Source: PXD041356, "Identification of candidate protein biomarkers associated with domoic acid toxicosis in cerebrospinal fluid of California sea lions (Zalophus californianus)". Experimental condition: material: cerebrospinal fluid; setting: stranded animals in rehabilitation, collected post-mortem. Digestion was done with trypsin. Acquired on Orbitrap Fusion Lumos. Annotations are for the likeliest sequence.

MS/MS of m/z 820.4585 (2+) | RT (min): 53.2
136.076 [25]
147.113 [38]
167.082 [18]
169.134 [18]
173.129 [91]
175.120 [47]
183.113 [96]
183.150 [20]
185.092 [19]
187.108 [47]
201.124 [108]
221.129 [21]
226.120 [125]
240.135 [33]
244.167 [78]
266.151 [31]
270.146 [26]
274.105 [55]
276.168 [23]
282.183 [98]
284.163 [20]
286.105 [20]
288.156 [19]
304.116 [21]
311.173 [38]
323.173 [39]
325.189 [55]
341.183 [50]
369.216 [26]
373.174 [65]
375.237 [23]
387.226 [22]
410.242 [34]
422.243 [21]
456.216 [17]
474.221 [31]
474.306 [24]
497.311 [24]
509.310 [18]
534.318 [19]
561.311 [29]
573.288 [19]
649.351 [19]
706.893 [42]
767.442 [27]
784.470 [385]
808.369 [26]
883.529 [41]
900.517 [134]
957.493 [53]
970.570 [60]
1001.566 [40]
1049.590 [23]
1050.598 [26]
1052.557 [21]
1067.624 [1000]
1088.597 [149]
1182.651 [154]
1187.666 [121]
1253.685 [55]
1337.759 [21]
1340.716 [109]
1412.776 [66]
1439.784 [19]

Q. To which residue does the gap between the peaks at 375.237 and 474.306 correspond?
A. The residue mass of valine (V) is 99.068, which matches the gap of 99.069.

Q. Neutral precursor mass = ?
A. The value is 1638.902 Da, the product of (m/z − 1.00728) and 2.

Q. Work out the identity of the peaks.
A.
mz,ion
175.120,y1 +R
276.168,y2 +T
375.237,y3 +V
474.306,y4 +V
784.470,y7 +PNV
883.529,y8 +V
970.570,y9 +S
1067.624,y10 +P
534.318,y10²⁺
1182.651,y11 +D
1253.685,y12 +A
1340.716,y13 +S
1439.784,y14 +V
201.124,b2 +VT
387.226,b4 +VS
573.288,b6 +AD
767.442,y7-NH3
1050.598,y10-NH3
183.113,b2-H2O
282.183,b3-H2O
369.216,b4-H2O
173.129,a2
167.082,internal-PS-H2O
185.092,internal-PS
187.108,internal-VS
266.151,internal-PSV-H2O
270.146,internal-TVS-H2O
274.105,internal-SAD
284.163,internal-PSV
288.156,internal-TVS
311.173,internal-VPN
373.174,internal-VSAD
410.242,internal-VPNV
509.310,internal-PNVVV

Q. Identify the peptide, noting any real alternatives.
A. VTVSADPSVPNVVVTR
P(correct): 0.99
Further peaks fit a co-eluting peptide: KVPQVSTPTLVEVSR (2+, m/z 820.48): y8 900.517, y9 1001.566, y10 1088.597, y11 1187.666, y13 1412.776